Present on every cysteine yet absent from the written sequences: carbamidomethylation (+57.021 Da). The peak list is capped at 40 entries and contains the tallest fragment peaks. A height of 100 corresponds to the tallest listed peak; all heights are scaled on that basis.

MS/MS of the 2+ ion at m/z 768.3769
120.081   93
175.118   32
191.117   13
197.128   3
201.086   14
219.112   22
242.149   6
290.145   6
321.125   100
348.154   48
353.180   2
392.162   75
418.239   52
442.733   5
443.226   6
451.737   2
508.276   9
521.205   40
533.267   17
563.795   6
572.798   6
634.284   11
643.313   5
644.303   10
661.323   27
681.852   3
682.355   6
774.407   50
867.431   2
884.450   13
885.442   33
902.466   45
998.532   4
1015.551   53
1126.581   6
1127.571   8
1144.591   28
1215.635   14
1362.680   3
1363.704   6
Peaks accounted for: 175.118 y1, 290.145 y2, 418.239 y3, 533.267 y4, 661.323 y5, 774.407 y6, 902.466 y7, 451.737 y7++, 1015.551 y8, 508.276 y8++, 1144.591 y9, 572.798 y9++, 1215.635 y10, 681.852 y11++, 321.125 b2, 392.162 b3, 521.205 b4, 634.284 b5, 643.313 y5-H2O, 644.303 y5-NH3, 884.450 y7-H2O, 885.442 y7-NH3, 442.733 y7-H2O++, 443.226 y7-NH3++, 998.532 y8-NH3, 1126.581 y9-H2O, 1127.571 y9-NH3, 563.795 y9-H2O++, 191.117 int(FA-CO), 201.086 int(AE), 219.112 int(FA), 242.149 int(IQ), 348.154 int(FAE), 120.081 immonium F
First choice: (ac)-MFAEIQIQDKDR, probability 99%
Modifications: acetylation on the N-terminus | Formula: C66H106N18O22S | Theoretical neutral mass: 1534.7450 Da | Error: -3.7 ppm | Matched intensity: 97% | Protein match: All-trans-retinol dehydrogenase [NAD(+)] ADH7 (ADH7, P40394) | Protein positions: 1-12 | Species: Homo sapiens | Neutral mass: 1534.739 Da | Stretches of unproven order: none

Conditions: Organism(s): Homo sapiens. Proteolysis was carried out with trypsin. The method of fragmentation was HCD.